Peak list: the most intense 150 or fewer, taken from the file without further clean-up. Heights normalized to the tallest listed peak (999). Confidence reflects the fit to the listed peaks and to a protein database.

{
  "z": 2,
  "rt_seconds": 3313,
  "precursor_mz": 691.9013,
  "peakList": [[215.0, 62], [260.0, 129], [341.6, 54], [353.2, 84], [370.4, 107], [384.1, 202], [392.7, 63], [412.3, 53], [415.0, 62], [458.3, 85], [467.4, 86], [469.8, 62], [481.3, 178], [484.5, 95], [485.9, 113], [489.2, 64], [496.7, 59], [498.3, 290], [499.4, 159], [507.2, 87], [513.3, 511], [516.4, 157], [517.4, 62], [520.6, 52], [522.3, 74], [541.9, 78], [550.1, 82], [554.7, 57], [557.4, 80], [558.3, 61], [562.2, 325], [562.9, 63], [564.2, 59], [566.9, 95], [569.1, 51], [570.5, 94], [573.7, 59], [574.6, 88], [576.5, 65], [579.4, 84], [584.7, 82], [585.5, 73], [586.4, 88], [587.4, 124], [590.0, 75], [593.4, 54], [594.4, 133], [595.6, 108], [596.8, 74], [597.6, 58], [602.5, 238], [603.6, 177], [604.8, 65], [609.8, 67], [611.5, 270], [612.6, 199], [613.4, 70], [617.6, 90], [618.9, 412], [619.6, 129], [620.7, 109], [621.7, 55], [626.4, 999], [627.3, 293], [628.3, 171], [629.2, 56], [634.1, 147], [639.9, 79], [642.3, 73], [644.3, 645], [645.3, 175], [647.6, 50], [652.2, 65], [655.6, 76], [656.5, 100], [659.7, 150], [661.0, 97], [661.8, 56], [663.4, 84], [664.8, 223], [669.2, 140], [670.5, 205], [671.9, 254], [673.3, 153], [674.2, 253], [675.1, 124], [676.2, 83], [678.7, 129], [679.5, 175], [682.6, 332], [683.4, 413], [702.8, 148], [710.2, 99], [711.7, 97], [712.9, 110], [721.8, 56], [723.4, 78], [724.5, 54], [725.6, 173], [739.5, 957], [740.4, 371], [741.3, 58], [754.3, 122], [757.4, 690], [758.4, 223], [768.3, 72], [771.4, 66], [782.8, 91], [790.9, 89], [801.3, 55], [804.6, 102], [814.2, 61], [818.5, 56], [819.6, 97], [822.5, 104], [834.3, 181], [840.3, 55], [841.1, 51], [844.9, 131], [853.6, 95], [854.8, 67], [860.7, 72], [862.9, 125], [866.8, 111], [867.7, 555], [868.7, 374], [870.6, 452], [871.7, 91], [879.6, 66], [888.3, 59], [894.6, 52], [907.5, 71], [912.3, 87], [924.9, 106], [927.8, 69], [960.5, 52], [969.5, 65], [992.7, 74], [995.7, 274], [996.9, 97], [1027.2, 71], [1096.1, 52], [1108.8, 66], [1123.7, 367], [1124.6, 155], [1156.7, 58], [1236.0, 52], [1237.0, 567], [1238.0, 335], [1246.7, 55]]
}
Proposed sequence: AAKLEILQQQLQ, 0.99
Modifications: none; Neutral mass: 1381.788 Da; Stretches of unproven order: A2-E5
Fragment matches:
498.3	y4-H2O
513.3	b5
516.4	y4
517.4	y4 isotope
618.9	b11 2+
626.4	b6
627.3	b6 isotope
644.3	y5
645.3	y5 isotope
656.5	y11 2+
682.6	precursor-H2O 2+
739.5	b7
740.4	b7 isotope
757.4	y6
758.4	y6 isotope
853.6	y7-NH3
867.7	b8
868.7	b8 isotope
870.6	y7
871.7	y7 isotope
995.7	b9
1123.7	b10
1124.6	b10 isotope

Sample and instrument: The sample derives from Homo sapiens. Digestion enzyme: trypsin. Acquisition: CID on LTQ Orbitrap Velos. Low-resolution MS/MS; allow 0.5 m/z on fragment masses.